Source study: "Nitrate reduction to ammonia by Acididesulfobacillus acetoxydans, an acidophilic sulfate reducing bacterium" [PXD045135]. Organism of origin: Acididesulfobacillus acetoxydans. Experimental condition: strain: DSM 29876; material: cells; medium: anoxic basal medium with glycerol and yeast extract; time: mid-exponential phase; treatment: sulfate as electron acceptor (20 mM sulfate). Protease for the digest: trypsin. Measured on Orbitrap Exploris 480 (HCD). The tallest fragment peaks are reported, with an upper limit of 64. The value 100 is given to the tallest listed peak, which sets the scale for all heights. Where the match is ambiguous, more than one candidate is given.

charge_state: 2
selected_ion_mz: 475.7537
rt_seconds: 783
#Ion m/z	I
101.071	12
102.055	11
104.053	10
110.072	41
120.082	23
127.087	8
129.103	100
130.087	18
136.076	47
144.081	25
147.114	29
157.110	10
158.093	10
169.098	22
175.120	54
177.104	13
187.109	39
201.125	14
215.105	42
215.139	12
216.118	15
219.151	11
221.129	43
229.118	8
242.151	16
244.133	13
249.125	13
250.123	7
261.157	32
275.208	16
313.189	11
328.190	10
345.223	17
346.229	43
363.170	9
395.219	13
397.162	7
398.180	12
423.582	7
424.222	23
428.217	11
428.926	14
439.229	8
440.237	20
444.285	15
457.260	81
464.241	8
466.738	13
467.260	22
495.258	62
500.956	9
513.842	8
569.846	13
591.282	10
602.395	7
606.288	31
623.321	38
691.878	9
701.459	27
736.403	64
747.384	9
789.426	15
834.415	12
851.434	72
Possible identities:
#1 VDLQAYNK [confident]
Modified residues: none
Chemical formula: C42H67N11O14
Calculated mass: 949.4869 Da
Precursor error: +6.3 ppm
Backbone bonds with an ion: 7 of 7
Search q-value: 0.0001
Organism: Acididesulfobacillus acetoxydans
Observed mass: 949.493 Da
Residues whose order the peaks leave open: none
Assignments: 101.071: imm(Q), 129.103: y1-18, 130.087: y1-17, 136.076: imm(Y), 147.114: y1, 187.109: a2, 215.105: b2, 244.133: y2-17, 261.157: y2, 313.189: internal-LQA, 328.190: b3, 363.170: internal-QAY, 424.222: y3, 428.217: internal-DLQA, 439.229: b4-17, 495.258: y4, 606.288: y5-17, 623.321: y5, 736.403: y6, 834.415: y7-17, 851.434: y7